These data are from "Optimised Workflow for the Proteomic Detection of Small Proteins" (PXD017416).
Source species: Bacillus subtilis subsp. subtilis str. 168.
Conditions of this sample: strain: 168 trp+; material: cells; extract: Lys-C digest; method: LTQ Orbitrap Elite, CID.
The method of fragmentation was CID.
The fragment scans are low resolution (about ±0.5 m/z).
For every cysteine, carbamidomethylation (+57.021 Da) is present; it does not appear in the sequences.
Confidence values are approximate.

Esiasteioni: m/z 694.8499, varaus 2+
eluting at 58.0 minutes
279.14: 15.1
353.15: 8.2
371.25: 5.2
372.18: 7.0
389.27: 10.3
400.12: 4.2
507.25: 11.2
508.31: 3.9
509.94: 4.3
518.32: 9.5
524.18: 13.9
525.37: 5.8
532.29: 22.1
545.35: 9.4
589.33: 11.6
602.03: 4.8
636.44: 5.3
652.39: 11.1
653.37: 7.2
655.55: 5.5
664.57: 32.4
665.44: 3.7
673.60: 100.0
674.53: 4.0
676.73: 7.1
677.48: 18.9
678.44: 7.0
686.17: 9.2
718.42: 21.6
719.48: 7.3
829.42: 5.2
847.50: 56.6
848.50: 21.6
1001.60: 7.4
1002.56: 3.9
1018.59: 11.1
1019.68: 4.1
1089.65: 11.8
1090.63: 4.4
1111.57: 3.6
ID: EGIAK[Carbamyl]EEAEELK
Certainty: highly likely
Modified residues: carbamylation on K5
Molecular formula: C58H97N15O24
Calculated monoisotopic mass: 1387.6831 Da
Mass error: +1.6 ppm
Backbone bonds with an ion: 8 of 11
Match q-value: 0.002
Protein: Large ribosomal subunit protein bL12 (rplL, P02394)
Residues: 99-110
Organism: Bacillus subtilis
Measured neutral mass: 1387.685 Da
Ions assigned: b4-H2O 353.15 | y3-NH3 372.18 | y3 389.27 | y8²⁺ 509.94 | y4 518.32 | b5-H2O 524.18 | y9²⁺ 545.35 | y5 589.33 | y10²⁺ 602.03 | precursor-H2O²⁺ 686.17 | y6 718.42 | y6 13C 719.48 | y7-H2O 829.42 | y7 847.50 | y7 13C 848.50 | y8-NH3 1001.60 | y8-NH3 13C 1002.56 | y8 1018.59 | y8 13C 1019.68 | y9 1089.65 | y9 13C 1090.63 | b10-H2O 1111.57